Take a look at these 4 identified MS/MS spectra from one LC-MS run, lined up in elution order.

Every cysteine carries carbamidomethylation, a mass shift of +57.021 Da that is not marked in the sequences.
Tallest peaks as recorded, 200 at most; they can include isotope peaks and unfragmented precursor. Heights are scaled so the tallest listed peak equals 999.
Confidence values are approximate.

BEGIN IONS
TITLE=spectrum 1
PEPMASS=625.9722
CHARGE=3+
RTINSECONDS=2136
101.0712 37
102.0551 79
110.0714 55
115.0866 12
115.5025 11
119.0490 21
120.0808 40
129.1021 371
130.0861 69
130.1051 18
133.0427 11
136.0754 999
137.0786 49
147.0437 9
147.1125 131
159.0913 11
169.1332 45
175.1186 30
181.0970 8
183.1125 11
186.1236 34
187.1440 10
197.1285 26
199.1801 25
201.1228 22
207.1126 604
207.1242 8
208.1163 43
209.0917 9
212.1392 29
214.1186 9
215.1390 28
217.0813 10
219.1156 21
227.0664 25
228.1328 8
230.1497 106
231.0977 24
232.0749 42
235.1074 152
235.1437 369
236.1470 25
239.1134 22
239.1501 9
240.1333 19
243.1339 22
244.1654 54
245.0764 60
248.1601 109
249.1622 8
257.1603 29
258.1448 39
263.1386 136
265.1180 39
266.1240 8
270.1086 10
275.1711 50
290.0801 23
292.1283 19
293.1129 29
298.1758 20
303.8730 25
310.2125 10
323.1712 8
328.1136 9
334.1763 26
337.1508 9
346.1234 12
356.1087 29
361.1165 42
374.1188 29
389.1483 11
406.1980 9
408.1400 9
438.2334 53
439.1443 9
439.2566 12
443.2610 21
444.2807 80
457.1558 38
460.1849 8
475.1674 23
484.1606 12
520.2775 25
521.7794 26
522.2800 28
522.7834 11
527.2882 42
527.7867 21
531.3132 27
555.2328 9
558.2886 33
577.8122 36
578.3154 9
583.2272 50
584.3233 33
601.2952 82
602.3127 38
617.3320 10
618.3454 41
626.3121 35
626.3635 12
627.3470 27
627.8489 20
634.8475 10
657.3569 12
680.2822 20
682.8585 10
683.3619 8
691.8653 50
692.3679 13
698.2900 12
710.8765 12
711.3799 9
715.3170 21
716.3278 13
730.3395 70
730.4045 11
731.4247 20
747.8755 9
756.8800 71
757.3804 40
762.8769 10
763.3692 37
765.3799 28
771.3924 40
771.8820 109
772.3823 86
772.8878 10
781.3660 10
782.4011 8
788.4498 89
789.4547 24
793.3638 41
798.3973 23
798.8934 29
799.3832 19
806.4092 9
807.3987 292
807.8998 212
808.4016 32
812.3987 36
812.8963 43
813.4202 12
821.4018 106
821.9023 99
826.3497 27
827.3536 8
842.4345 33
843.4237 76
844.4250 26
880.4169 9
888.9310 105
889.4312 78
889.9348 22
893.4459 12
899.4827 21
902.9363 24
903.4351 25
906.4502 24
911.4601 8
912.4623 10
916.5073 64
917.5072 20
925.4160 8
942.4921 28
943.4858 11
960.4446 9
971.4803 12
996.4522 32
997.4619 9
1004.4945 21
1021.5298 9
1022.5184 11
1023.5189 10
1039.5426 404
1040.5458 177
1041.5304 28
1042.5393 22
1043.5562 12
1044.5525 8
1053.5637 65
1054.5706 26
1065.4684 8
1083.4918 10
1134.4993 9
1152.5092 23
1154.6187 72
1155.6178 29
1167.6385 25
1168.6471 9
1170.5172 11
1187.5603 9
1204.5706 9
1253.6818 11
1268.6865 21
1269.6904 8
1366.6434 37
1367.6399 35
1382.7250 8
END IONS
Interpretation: AYEDQ[+0.9840]TKPVLEYYQK
Assignment confidence: near certain, 98%
Fragment annotation: 136.0754 (imm. Y), 207.1126 (a_2), 1039.5426 (y_8), 129.1021 (y_1-H2O), 1040.5458 (y_8 13C), 235.1074 (b_2), 147.1125 (y_1), 821.4018 (y_13++), 230.1497 (internal TK), 821.9023 (y_13++ 13C), 601.2952 (y_4), 102.0551 (imm. E), 843.4237 (y_6), 756.8800 (y_12++), 730.3395 (y_5), 130.0861 (y_1-NH3), 245.0764 (internal ED), 438.2334 (y_3), 275.1711 (y_2), 137.0786 (imm. Y 13C), 169.1332 (internal PV-CO), 812.8963 (y_13-NH3++), 208.1163 (a_2 13C), 757.3804 (y_12++ 13C), 265.1180 (internal YE-CO), 258.1448 (y_2-NH3), 101.0712 (imm. Q), 812.3987 (y_13-H2O++), 584.3233 (y_9++), 212.1392 (internal TK-H2O), 257.1603 (y_2-H2O), 356.1087 (internal EDQ[+0.9840]-H2O), 293.1129 (internal YE), 374.1188 (internal EDQ[+0.9840]), 215.1390 (internal LE-CO), 942.4921 (y_7), 765.3799 (internal PVLEYY), 844.4250 (y_6 13C), 197.1285 (internal PV), 520.2775 (y_8++), 227.0664 (internal ED-H2O), 903.4351 (y_14++ 13C), 1167.6385 (y_9), 231.0977 (internal Q[+0.9840]T), 902.9363 (y_14++), 475.1674 (internal EDQ[+0.9840]T), 243.1339 (internal LE), 1268.6865 (y_10), 292.1283 (internal YQ), 130.1051 (y_1-H2O 13C), 346.1234 (internal DQ[+0.9840]T), 439.2566 (internal PVLE), 1022.5184 (y_8-NH3), 310.2125 (internal PVL), 1023.5189 (y_8-NH3 13C), 634.8475 (y_10++), 217.0813 (internal ED-CO), 1021.5298 (y_8-H2O), 1168.6471 (y_9 13C), 328.1136 (internal DQ[+0.9840]T-H2O), 406.1980 (internal LEY), 408.1400 (internal YED), 747.8755 (y_12-H2O++), 1269.6904 (y_10 13C), 266.1240 (internal YE-CO 13C)

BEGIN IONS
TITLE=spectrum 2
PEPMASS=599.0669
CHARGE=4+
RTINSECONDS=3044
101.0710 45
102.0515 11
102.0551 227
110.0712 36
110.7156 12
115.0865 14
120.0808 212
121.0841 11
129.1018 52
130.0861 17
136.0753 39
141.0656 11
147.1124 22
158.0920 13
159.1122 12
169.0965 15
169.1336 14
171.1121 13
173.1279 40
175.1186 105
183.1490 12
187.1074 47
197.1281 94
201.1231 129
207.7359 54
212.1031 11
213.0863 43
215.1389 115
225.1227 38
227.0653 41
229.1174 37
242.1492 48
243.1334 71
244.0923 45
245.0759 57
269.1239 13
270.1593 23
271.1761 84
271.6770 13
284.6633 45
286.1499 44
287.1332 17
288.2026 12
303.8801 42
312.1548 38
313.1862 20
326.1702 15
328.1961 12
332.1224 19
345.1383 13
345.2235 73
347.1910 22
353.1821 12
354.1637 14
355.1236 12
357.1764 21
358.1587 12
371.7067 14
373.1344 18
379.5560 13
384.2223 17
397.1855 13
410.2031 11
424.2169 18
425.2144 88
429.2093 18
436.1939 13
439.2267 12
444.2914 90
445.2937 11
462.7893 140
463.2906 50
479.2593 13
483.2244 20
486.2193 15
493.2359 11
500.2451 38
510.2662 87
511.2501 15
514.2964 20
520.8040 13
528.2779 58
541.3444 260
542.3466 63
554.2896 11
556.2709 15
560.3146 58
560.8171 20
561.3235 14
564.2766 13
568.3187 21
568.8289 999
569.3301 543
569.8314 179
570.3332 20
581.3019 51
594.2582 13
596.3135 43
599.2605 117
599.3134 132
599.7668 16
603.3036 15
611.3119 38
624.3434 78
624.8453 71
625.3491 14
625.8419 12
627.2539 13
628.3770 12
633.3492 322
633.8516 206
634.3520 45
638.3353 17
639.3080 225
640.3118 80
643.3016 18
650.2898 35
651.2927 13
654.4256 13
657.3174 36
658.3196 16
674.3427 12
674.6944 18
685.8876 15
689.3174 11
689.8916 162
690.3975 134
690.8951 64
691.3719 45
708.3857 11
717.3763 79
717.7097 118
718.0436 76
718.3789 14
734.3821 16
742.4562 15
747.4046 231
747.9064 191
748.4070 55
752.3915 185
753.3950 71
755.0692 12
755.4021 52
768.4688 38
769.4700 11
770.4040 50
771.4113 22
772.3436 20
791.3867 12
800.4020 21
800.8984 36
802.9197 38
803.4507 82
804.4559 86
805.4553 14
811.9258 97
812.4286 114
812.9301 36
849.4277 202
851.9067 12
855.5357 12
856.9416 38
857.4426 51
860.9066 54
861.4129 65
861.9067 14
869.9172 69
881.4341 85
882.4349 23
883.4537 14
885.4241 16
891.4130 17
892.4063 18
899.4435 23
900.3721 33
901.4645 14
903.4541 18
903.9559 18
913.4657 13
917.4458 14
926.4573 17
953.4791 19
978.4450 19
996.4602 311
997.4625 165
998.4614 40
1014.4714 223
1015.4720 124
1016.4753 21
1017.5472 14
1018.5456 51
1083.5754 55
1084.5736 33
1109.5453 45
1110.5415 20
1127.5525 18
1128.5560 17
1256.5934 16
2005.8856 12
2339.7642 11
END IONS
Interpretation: ELERELEDIEPDRNLPVGLR at M+1
Assignment confidence: near certain, 99%
Fragment annotation: 568.8289 (y_10++), 569.3301 (y_10++ 13C), 633.3492 (y_11++), 996.4602 (b_8-H2O), 541.3444 (y_5), 747.4046 (y_13++), 102.0551 (a_1), 639.3080 (b_5-H2O), 1014.4714 (b_8), 633.8516 (y_11++ 13C), 747.9064 (y_13++ 13C), 752.3915 (b_6-H2O), 569.8314 (y_10++ 13C2), 997.4625 (b_8-H2O 13C), 689.8916 (y_12++), 462.7893 (y_8++), 690.3975 (y_12++ 13C), 201.1231 (internal DI-CO), 1015.4720 (b_8 13C), 717.7097 (y_18+++ 13C), 215.1389 (a_2), 812.4286 (y_14++ 13C), 175.1186 (y_1), 811.9258 (y_14++), 197.1281 (internal PV), 444.2914 (y_4), 510.2662 (b_4-H2O), 881.4341 (b_7-H2O), 271.1761 (y_5++), 640.3118 (b_5-H2O 13C), 717.3763 (y_18+++), 624.3434 (y_11-H2O++), 718.0436 (y_18+++ 13C2), 345.2235 (y_3), 624.8453 (y_11-H2O++ 13C), 753.3950 (b_6-H2O 13C), 243.1334 (b_2), 869.9172 (b_14++), 861.4129 (b_14-H2O++ 13C), 690.8951 (y_12++ 13C2), 542.3466 (y_5 13C), 528.2779 (b_4), 560.3146 (y_10-NH3++), 245.0759 (internal ED), 748.4070 (y_13++ 13C2), 860.9066 (b_14-H2O++), 755.4021 (y_19+++ 13C), 463.2906 (y_8++ 13C), 770.4040 (b_6), 1109.5453 (b_9-H2O), 634.3520 (y_11++ 13C2), 286.1499 (internal ER), 596.3135 (internal PDRNL), 213.0863 (internal PD), 227.0653 (internal ED-H2O), 998.4614 (b_8-H2O 13C2), 768.4688 (y_7), 225.1227 (b_2-H2O), 802.9197 (y_14-H2O++), 229.1174 (internal DI), 657.3174 (b_5), 812.9301 (y_14++ 13C2), 882.4349 (b_7-H2O 13C), 899.4435 (b_7), 771.4113 (b_6 13C), 1016.4753 (b_8 13C2), 1110.5415 (b_9-H2O 13C), 560.8171 (y_10-NH3++ 13C), 570.3332 (y_10++ 13C3), 1127.5525 (b_9), 1128.5560 (b_9 13C), 926.4573 (b_15++), 658.3196 (b_5 13C), 1256.5934 (b_10), 511.2501 (b_4-NH3), 354.1637 (b_3-H2O), 625.3491 (y_11-H2O++ 13C2), 169.1336 (internal PV-CO), 561.3235 (y_10-NH3++ 13C2), 917.4458 (b_15-H2O++), 718.3789 (y_18+++ 13C3), 171.1121 (internal GL), 564.2766 (b_9++), 379.5560 (y_10+++), 158.0920 (y_1-NH3), 271.6770 (y_5++ 13C), 654.4256 (y_6), 328.1961 (y_3-NH3), 288.2026 (y_2), 358.1587 (internal LED), 755.0692 (y_19+++), 769.4700 (y_7 13C), 445.2937 (y_4 13C)

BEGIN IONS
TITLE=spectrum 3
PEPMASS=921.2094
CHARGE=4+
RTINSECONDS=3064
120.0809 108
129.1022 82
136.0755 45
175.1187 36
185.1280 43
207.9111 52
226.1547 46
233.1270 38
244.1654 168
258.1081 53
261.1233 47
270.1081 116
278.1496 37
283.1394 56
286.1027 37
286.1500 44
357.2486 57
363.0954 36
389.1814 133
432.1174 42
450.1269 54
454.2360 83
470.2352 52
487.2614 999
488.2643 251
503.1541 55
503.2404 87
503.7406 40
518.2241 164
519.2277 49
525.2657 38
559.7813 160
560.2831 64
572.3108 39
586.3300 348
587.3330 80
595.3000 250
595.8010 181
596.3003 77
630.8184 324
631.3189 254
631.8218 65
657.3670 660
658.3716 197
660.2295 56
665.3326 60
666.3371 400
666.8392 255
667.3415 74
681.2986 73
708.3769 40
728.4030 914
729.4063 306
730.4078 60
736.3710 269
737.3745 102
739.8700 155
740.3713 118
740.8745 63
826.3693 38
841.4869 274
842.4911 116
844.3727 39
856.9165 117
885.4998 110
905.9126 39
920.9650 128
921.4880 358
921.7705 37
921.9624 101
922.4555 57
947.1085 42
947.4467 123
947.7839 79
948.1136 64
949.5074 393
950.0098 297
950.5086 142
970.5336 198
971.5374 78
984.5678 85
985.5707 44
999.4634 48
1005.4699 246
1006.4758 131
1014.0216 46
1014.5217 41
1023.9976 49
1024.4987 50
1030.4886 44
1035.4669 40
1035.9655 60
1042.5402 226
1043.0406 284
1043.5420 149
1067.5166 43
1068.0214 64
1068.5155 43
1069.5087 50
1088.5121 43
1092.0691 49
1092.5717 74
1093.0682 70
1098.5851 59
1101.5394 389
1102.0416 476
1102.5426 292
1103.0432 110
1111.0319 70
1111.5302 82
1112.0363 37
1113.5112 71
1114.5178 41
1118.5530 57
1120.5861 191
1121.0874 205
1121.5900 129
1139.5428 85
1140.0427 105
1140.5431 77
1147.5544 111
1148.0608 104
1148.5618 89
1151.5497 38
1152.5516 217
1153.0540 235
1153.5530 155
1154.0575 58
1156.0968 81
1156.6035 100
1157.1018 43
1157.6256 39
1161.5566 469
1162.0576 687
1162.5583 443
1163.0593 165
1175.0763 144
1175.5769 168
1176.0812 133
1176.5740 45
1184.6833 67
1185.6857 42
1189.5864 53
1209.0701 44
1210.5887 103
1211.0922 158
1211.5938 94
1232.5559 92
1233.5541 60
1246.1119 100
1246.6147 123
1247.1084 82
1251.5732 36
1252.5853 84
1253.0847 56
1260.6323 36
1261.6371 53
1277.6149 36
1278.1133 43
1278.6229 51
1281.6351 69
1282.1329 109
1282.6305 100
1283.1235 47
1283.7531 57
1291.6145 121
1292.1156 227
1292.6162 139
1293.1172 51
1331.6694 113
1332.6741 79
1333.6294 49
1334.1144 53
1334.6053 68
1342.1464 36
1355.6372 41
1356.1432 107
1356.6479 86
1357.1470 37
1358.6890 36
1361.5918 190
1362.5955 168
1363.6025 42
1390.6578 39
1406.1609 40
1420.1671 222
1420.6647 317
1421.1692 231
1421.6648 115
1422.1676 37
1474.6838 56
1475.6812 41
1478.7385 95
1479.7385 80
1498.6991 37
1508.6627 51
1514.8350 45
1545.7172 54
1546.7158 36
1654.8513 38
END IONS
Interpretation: REPAPNAPGDIAAAFPAERDSSTPYQEIAAVPSAGR at M+2
Assignment confidence: near certain, 99%
Fragment annotation: 487.2614 (y_5), 728.4030 (y_8), 1162.0576 (b_23++ 13C), 657.3670 (y_7), 1102.0416 (y_21++ 13C), 1161.5566 (b_23++), 1162.5583 (b_23++ 13C2), 666.3371 (b_14++), 1101.5394 (y_21++), 586.3300 (y_6), 630.8184 (b_13++), 1420.6647 (b_27++ 13C), 729.4063 (y_8 13C), 1102.5426 (y_21++ 13C2), 841.4869 (y_9), 736.3710 (b_7), 666.8392 (b_14++ 13C), 631.3189 (b_13++ 13C), 488.2643 (y_5 13C), 595.3000 (b_12++), 1005.4699 (b_10), 1153.0540 (b_23-H2O++ 13C), 1421.1692 (b_27++ 13C2), 1292.1156 (b_25++ 13C), 1420.1671 (b_27++), 1152.5516 (b_23-H2O++), 970.5336 (y_10), 658.3716 (y_7 13C), 595.8010 (b_12++ 13C), 1175.5769 (y_22++ 13C), 1163.0593 (b_23++ 13C3), 518.2241 (internal PYQE), 559.7813 (b_11++), 1211.0922 (y_23++ 13C), 739.8700 (b_15++), 1153.5530 (b_23-H2O++ 13C2), 1175.0763 (y_22++), 1292.6162 (b_25++ 13C2), 1176.0812 (y_22++ 13C2), 389.1814 (internal PYQ), 1006.4758 (b_10 13C), 947.4467 (b_27+++ 13C), 1246.6147 (y_24++ 13C), 1291.6145 (b_25++), 740.3713 (b_15++ 13C), 270.1081 (internal PGD), 842.4911 (y_9 13C), 1421.6648 (b_27++ 13C3), 1331.6694 (b_14), 1103.0432 (y_21++ 13C3), 1282.1329 (y_25++ 13C), 120.0809 (imm. F), 1356.1432 (b_26++ 13C), 1210.5887 (y_23++), 737.3745 (b_7 13C), 1246.1119 (y_24++), 1282.6305 (y_25++ 13C2), 1478.7385 (b_15), 1211.5938 (y_23++ 13C2), 503.2404 (b_10++), 1356.6479 (b_26++ 13C2), 454.2360 (b_4), 1247.1084 (y_24++ 13C2), 1111.5302 (b_22++ 13C), 587.3330 (y_6 13C), 1479.7385 (b_15 13C), 947.7839 (b_27+++ 13C2), 1332.6741 (b_14 13C), 971.5374 (y_10 13C), 596.3003 (b_12++ 13C2), 667.3415 (b_14++ 13C2), 1111.0319 (b_22++), 1281.6351 (y_25++), 631.8218 (b_13++ 13C2), 948.1136 (b_27+++ 13C3), 1068.0214 (b_21++ 13C), 560.2831 (b_11++ 13C), 740.8745 (b_15++ 13C2), 730.4078 (y_8 13C2), 665.3326 (b_6), 1098.5851 (y_11), 1154.0575 (b_23-H2O++ 13C3), 1118.5530 (b_11), 283.1394 (internal APN), 258.1081 (internal QE), 1261.6371 (y_12), 1189.5864 (b_12), 470.2352 (y_5-NH3), 1293.1172 (b_25++ 13C3), 1024.4987 (b_20++ 13C), 519.2277 (internal PYQE 13C), 1023.9976 (b_20++), 1283.1235 (y_25++ 13C3), 261.1233 (internal PY), 136.0755 (imm. Y), 1176.5740 (y_22++ 13C3), 286.1500 (b_2), 1068.5155 (b_21++ 13C2), 185.1280 (internal IA), 1067.5166 (b_21++), 947.1085 (b_27+++), 1355.6372 (b_26++), 708.3769 (a_7), 503.7406 (b_10++ 13C), 233.1270 (internal PY-CO), 525.2657 (internal PGDIAA), 1112.0363 (b_22++ 13C2), 1357.1470 (b_26++ 13C3), 1358.6890 (y_13), 175.1187 (y_1), 1260.6323 (b_13)

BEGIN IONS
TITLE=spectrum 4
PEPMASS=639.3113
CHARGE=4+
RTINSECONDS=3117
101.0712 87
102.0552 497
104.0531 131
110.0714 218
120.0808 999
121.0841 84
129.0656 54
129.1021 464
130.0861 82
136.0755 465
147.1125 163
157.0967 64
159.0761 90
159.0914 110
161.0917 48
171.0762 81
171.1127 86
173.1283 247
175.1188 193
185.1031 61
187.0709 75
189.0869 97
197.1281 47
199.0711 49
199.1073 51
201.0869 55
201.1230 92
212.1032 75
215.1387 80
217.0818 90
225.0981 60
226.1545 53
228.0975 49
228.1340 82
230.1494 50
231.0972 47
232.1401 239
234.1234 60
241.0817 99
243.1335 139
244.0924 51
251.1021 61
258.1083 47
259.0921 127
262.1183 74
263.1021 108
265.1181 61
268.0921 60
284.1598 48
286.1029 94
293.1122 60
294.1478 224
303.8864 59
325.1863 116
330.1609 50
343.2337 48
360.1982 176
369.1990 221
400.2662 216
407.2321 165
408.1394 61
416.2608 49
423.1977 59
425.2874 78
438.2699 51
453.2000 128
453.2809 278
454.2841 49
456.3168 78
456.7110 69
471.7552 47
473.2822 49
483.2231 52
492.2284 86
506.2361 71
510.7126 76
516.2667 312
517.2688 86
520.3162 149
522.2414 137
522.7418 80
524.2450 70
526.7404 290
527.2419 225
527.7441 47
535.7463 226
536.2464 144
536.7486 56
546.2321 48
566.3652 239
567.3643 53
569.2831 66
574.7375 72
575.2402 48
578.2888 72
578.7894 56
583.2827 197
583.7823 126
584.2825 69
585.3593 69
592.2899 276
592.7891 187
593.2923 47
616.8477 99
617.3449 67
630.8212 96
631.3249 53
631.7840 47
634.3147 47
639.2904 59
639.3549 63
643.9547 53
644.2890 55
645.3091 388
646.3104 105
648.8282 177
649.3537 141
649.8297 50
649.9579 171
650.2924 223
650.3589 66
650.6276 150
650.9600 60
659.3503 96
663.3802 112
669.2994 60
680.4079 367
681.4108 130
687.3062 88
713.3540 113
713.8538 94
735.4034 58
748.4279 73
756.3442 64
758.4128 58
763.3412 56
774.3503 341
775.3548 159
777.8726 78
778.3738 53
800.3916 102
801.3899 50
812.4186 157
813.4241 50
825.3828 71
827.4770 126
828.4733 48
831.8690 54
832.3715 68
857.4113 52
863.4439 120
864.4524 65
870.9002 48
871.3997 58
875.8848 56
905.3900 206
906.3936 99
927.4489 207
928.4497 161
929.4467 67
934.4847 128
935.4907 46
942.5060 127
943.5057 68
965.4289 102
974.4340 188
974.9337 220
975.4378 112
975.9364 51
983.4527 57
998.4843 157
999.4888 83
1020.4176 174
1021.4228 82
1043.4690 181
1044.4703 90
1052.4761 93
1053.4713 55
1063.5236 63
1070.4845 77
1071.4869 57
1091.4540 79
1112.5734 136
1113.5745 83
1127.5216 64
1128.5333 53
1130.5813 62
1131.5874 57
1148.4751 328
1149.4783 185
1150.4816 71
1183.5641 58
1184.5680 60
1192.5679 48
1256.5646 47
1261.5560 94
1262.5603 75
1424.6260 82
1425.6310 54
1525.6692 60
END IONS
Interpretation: NKHGETSASASLLEEADYELLM[+15.9949]K at M+2
Assignment confidence: near certain, 99%
Fragment annotation: 102.0552 (imm. E), 136.0755 (imm. Y), 129.1021 (y_1-H2O), 526.7404 (b_11-H2O++), 592.2899 (b_12++), 535.7463 (b_11++), 527.2419 (b_11-H2O++ 13C), 294.1478 (y_2), 650.2924 (b_6-NH3), 110.0714 (imm. H), 927.4489 (y_7), 583.2827 (b_12-H2O++), 592.7891 (b_12++ 13C), 648.8282 (b_13++), 407.2321 (y_3), 147.1125 (y_1), 928.4497 (y_7 13C), 998.4843 (y_8), 812.4186 (y_6), 520.3162 (y_4), 536.2464 (b_11++ 13C), 649.3537 (y_5), 104.0531 (imm. M), 934.4847 (y_8-CH4SO), 583.7823 (b_12-H2O++ 13C), 863.4439 (y_7-CH4SO), 325.1863 (y_5++), 713.3540 (b_14++), 713.8538 (b_14++ 13C), 1052.4761 (b_11-H2O), 492.2284 (b_10++), 999.4888 (y_8 13C), 130.0861 (y_1-NH3), 456.3168 (y_4-CH4SO), 777.8726 (b_15++), 1070.4845 (b_11), 748.4279 (y_6-CH4SO), 825.3828 (b_8), 584.2825 (b_12-H2O++ 13C2), 585.3593 (y_5-CH4SO), 456.7110 (b_9++), 929.4467 (y_7 13C2), 864.4524 (y_7-CH4SO 13C), 1127.5216 (y_9), 1063.5236 (y_9-CH4SO), 408.1394 (internal DYE), 1184.5680 (b_12 13C), 1183.5641 (b_12), 871.3997 (b_17++ 13C), 1071.4869 (b_11 13C), 983.4527 (b_10), 536.7486 (b_11++ 13C2), 1053.4713 (b_11-H2O 13C), 1128.5333 (y_9 13C), 778.3738 (b_15++ 13C), 483.2231 (b_10-H2O++), 230.1494 (y_2-CH4SO), 813.4241 (y_6 13C), 1192.5679 (y_10-CH4SO), 870.9002 (b_17++), 343.2337 (y_3-CH4SO), 1256.5646 (y_10), 593.2923 (b_12++ 13C2), 527.7441 (b_11-H2O++ 13C2), 935.4907 (y_8-CH4SO 13C)

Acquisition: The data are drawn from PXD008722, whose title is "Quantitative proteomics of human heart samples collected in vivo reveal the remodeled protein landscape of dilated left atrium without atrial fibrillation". Sample species: Homo sapiens. Sample details: material: right atrium biopsy; clinical group: mitral valve regurgitation; fraction: 2. The protein sample was treated with trypsin for digestion. Fragmentation by HCD; spectra measured on Q Exactive.